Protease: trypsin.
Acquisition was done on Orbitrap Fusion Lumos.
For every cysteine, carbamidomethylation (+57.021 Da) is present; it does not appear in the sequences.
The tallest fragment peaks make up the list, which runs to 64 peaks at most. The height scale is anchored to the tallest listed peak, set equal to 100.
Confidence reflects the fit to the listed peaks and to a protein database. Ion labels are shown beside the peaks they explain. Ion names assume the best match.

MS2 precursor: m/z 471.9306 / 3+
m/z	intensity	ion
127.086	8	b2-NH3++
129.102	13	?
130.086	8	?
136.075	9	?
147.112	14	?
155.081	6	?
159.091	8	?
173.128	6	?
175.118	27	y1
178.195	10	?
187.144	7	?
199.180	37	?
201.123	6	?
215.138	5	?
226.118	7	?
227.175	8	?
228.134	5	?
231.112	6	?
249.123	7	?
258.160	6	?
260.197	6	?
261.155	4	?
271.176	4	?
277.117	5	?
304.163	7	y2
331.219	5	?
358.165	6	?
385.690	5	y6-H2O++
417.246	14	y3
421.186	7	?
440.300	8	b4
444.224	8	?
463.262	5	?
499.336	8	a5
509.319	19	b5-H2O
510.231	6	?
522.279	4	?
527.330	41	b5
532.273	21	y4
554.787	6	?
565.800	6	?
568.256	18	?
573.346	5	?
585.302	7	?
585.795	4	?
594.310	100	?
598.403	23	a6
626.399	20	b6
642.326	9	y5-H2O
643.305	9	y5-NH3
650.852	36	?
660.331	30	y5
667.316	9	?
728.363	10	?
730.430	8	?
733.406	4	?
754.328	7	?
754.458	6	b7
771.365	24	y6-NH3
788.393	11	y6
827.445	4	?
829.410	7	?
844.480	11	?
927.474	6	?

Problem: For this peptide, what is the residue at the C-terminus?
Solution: Arginine, R.

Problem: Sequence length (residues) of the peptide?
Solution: 12 residues in total.

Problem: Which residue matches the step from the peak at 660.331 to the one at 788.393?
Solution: Observed difference: 128.062. Matching residue: glutamine (Q). Residue mass: 128.059.

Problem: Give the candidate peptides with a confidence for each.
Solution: RLLGSVQQDLER (almost certain)

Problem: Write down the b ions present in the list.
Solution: b4, b5, b6 and b7.

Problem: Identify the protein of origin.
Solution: Pre-B-cell leukemia transcription factor-interacting protein 1 (PBXIP1, Q96AQ6), residues 403 to 414.

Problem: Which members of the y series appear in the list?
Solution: y1, y2, y3, y4, y5 and y6.